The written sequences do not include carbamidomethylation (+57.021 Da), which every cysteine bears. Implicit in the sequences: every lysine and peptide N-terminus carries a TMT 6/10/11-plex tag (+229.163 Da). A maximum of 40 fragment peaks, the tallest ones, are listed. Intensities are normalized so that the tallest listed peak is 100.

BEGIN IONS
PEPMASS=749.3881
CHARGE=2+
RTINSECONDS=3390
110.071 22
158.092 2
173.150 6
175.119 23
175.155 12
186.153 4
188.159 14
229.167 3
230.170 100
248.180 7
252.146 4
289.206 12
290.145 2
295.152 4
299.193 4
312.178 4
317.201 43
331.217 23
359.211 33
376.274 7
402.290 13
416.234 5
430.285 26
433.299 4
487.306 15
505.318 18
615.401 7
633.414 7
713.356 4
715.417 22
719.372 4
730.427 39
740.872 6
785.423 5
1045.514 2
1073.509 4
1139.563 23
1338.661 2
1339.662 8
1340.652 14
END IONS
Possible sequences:
  EPSLEQCLHR, near certain
Calculated monoisotopic mass: 1496.7609 Da
Precursor error: +0.5 ppm
Cleavages seen: 5 of 9
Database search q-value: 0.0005
Organism: Felis catus
Precursor neutral mass: 1496.762 Da
Residues the ladder does not order: P2-E5, Q6-C7
Peak labels: 110.071 [Imm-H], 158.092 [y1-17], 175.119 [y1], 230.170 [intact tag], 295.152 [y2-17], 312.178 [y2], 331.217 [a1], 359.211 [b1], 713.356 [y5], 740.872 [p-17^2], 785.423 [b5], 1045.514 [a7], 1073.509 [b7], 1139.563 [y9]

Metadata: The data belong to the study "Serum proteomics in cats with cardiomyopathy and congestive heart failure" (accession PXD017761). Taxonomy: Felis catus. The sample: material: serum. Proteins were proteolysed with trypsin. Data were collected on Q Exactive.